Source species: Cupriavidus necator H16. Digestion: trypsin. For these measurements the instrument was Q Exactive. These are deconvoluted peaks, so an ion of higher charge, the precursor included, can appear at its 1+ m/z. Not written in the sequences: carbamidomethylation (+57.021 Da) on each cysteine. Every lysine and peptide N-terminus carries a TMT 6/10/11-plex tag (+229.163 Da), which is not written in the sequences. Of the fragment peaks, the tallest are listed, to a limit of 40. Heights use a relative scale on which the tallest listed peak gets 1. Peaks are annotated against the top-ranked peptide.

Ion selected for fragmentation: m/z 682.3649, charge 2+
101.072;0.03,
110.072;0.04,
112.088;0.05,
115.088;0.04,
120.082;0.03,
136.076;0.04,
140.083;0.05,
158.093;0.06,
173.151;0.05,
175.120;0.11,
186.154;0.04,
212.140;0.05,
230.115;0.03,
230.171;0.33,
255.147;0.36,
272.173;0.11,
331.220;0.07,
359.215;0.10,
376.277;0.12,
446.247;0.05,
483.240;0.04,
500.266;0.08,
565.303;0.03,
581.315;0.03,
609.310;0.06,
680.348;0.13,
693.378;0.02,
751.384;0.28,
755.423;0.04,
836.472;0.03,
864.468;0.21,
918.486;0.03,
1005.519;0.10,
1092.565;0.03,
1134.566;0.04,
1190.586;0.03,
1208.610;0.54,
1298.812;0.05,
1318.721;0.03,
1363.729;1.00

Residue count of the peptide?
A total of 10 residues.

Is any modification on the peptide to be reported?
None to report.

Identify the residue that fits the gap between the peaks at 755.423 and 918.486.
Difference 163.063, in line with tyrosine (Y) (residue mass 163.063).

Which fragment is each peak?
precursor 1363.73
y(2)-NH3 255.15
tag ion 230.17
b(5) 751.38
b(6) 864.47
b(4) 680.35
y(1) 175.12
y(2) 272.17
y(9) 1005.52
b(1) 359.22
y(4) 500.27
a(1) 331.22
y(1)-NH3 158.09
b(3) 609.31
b(2) 446.25
Imm-R-NH3 112.09
y(4)-NH3 483.24
Imm-Y 136.08
y(7) 755.42
a(3) 581.32
y(8) 918.49
b(8) 1092.57
a(6) 836.47

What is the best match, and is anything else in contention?
1. ESYAALPMPR, probability 0.99

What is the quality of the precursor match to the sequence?
The m/z calculates to 682.3657, so the error is -1.2 ppm.

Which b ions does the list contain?
b1, b2, b3, b4, b5, b6 and b8.

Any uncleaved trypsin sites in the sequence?
The peptide contains none.